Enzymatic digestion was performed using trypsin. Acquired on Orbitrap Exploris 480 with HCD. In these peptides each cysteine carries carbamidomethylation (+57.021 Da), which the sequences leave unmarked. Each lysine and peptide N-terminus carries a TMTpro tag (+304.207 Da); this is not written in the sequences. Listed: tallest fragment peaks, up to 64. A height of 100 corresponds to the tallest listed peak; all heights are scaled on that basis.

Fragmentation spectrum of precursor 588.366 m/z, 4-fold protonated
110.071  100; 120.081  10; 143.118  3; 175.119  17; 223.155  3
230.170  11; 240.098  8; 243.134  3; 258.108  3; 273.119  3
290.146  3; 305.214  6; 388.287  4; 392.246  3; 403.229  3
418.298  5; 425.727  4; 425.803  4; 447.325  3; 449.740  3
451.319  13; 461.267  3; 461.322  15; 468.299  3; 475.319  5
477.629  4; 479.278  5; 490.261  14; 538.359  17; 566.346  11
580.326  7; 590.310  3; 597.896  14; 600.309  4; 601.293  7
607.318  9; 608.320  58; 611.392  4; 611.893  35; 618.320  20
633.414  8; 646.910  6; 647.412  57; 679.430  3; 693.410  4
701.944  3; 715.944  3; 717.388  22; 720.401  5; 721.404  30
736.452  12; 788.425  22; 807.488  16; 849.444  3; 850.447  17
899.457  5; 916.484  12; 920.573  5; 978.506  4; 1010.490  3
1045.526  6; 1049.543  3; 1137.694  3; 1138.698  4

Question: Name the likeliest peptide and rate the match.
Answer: IKAPGFAHLAGLDK
Certainty: confident
Other contenders: nothing close

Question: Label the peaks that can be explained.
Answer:
| m/z | ion |
|---|---|
| 110.071 | H immonium |
| 120.081 | F immonium |
| 305.214 | tag ion |
| 418.298 | b1 |
| 425.803 | b2²⁺ |
| 451.319 | y1 |
| 461.322 | b3²⁺ |
| 477.629 | b8³⁺ |
| 538.359 | b5²⁺ |
| 566.346 | y2 |
| 611.893 | b6²⁺ |
| 647.412 | b7²⁺ |
| 679.430 | y3 |
| 715.944 | b8²⁺ |
| 736.452 | y4 |
| 807.488 | y5 |
| 920.573 | y6 |

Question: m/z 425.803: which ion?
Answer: The peak at m/z 425.803 belongs to b2²⁺, i.e. the first 2 residues (IK), charge 2+.